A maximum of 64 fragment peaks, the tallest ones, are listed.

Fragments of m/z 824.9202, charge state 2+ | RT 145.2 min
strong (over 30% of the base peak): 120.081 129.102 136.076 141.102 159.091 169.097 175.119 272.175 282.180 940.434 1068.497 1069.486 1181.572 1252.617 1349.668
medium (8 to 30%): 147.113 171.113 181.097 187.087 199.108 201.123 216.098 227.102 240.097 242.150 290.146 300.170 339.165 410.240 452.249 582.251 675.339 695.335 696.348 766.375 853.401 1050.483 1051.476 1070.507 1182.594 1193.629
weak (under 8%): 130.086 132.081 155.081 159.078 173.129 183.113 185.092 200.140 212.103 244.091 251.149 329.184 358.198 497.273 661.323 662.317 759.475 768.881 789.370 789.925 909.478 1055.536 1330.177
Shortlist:
* IWPAIQSSALYEDR (confidence 99%)
Modifications: none
Share of listed intensity explained: 69%
Bond coverage: 11 of 13
Species: Homo sapiens
Ion assignments:
136.076 imm(Y)
141.102 internal PA-CO
159.078 internal SA
159.091 imm(W)
169.097 internal PA
175.119 y1
216.098 internal QS
242.150 internal IQ
272.175 a2
282.180 internal PAI
290.146 y2
300.170 b2
329.184 internal IQS
410.240 internal PAIQ
497.273 internal PAIQS
582.251 y4
675.339 y12++
695.335 y5
766.375 y6
853.401 y7
940.434 y8
1050.483 y9-H2O
1051.476 y9-NH3
1068.497 y9
1181.572 y10
1252.617 y11
1349.668 y12

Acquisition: The sample comes from Homo sapiens. Sample conditions: material: colon mucosa biopsy (sigmoid); clinical group: ulcerative colitis (non-inflamed tissue); method: nanoLC C18, Q Exactive Plus, positive DDA, label-free. Method used for fragmentation: HCD.